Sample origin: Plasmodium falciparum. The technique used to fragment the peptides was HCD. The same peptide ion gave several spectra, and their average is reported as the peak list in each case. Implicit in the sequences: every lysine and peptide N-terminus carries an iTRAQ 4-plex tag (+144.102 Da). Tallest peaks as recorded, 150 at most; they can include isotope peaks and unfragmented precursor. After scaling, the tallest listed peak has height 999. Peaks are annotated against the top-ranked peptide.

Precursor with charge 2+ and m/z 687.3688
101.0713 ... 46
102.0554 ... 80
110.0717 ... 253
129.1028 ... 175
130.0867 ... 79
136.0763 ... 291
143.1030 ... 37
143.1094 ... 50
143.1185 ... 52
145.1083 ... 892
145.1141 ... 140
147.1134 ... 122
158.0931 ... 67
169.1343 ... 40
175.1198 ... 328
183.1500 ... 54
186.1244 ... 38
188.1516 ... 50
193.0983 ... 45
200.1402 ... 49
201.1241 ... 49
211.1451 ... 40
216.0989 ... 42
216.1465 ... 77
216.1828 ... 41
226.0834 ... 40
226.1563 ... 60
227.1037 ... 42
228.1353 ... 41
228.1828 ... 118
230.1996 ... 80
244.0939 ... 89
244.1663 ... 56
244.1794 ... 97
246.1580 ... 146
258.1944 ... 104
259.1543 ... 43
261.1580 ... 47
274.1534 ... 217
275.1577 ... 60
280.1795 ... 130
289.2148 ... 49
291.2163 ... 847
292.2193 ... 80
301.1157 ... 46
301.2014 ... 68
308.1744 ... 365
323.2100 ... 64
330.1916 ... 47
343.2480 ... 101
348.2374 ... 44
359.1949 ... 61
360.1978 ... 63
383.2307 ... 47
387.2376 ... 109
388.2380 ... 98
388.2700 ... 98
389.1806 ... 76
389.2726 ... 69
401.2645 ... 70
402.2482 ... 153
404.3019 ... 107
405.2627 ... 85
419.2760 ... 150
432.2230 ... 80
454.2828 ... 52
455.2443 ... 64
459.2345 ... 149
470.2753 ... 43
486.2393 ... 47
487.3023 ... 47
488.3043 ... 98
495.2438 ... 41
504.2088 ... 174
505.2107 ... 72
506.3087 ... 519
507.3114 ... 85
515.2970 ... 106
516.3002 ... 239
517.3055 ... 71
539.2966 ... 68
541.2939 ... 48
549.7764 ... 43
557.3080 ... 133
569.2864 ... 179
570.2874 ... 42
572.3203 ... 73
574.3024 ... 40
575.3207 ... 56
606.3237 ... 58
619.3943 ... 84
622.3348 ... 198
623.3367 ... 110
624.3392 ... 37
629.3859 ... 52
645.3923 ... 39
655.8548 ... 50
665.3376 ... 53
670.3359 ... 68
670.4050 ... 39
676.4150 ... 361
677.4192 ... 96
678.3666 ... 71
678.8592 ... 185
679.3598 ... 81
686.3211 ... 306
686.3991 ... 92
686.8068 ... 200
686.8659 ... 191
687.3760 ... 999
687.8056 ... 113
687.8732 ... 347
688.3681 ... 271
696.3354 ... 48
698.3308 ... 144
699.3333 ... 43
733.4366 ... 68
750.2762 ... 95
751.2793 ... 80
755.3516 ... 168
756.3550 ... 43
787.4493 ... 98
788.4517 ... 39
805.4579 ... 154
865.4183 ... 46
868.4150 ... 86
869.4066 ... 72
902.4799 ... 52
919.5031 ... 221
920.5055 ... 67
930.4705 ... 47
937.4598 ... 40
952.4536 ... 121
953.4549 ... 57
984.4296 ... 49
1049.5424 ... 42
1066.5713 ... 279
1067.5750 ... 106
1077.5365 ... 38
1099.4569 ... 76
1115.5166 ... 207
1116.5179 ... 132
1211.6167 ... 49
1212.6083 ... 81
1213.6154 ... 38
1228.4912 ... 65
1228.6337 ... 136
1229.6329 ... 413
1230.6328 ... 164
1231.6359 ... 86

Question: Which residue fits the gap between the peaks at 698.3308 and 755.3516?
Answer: The step is 57.0208; glycine (G) has residue mass 57.0215 and matches it.

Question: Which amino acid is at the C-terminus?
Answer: That is lysine (K).

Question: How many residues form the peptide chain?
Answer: Peptide length = 9 residues.

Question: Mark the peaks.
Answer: y1 291.2163, y2 419.2760, y3 506.3087, y4 619.3943, y5 676.4150, y6 805.4579, y7 919.5031, y8 1066.5713, b1 308.1744, b2 455.2443, b3 569.2864, b4 698.3308, b5 755.3516, y2-H2O 401.2645, y2-NH3 402.2482, y3-H2O 488.3043, y6-H2O 787.4493, y7-NH3 902.4799, y8-NH3 1049.5424, b7-H2O 937.4598, a1 280.1795, a3 541.2939, a4 670.3359, prec-H2O++ 678.3666, prec-NH3++ 678.8592, prec++ 687.3760, NEG internal 301.1157, imm Q 101.0713, imm E 102.0554, imm Y 136.0763, intact tag 145.1083, y1 iso1 292.2193, y3 iso1 507.3114, b3 iso1 570.2874, y5 iso1 677.4192, prec-NH3++ iso1 679.3598, prec++ iso1 687.8732, prec++ iso2 688.3681, b4 iso1 699.3333, b5 iso1 756.3550, y6-H2O iso1 788.4517, y7 iso1 920.5055, y8 iso1 1067.5750

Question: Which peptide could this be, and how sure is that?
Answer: YFNEGLSQK - 0.99

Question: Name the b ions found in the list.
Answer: b1, b2, b3, b4 and b5.